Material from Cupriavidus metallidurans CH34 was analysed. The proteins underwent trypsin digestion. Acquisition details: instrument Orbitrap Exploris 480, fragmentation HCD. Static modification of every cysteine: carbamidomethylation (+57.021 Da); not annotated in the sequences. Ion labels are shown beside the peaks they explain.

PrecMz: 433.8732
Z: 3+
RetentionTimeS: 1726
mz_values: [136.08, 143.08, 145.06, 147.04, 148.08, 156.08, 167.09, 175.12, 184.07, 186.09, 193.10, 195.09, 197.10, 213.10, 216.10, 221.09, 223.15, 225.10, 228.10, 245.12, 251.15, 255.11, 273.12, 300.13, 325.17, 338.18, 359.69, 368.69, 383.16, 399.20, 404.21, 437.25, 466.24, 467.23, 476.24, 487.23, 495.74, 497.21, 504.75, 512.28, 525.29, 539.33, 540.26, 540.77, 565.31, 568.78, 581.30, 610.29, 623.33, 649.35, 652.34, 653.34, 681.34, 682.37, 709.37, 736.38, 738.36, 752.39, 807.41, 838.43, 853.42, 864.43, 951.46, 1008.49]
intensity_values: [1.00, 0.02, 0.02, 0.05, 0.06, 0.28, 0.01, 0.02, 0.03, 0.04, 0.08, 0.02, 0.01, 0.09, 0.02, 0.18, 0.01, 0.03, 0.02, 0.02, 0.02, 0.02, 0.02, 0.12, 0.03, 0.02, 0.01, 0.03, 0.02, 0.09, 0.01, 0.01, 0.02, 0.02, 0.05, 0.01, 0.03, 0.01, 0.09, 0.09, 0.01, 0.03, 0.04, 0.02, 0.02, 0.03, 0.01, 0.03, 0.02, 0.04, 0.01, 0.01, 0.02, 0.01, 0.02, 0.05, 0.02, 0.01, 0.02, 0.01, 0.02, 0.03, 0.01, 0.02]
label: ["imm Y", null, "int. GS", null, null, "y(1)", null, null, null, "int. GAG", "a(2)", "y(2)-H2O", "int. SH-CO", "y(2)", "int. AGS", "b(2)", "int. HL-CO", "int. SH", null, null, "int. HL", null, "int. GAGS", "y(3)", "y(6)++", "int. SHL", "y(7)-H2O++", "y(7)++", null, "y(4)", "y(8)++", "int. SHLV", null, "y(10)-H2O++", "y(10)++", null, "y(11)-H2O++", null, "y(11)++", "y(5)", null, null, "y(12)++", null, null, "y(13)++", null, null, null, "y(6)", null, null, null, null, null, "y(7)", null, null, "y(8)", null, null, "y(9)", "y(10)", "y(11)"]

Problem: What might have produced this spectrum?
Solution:
* YGAGSGASHLVSGH | near certain, 99%

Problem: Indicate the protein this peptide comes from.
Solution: 8-amino-7-oxononanoate synthase (bioF, Q1LS75), residues 73 to 86.

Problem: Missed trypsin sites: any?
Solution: Zero missed sites.

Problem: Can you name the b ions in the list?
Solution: b2.

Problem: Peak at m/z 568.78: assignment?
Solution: For m/z 568.78, the assignment is y(13)++: the last 13 residues (GAGSGASHLVSGH), charge 2+.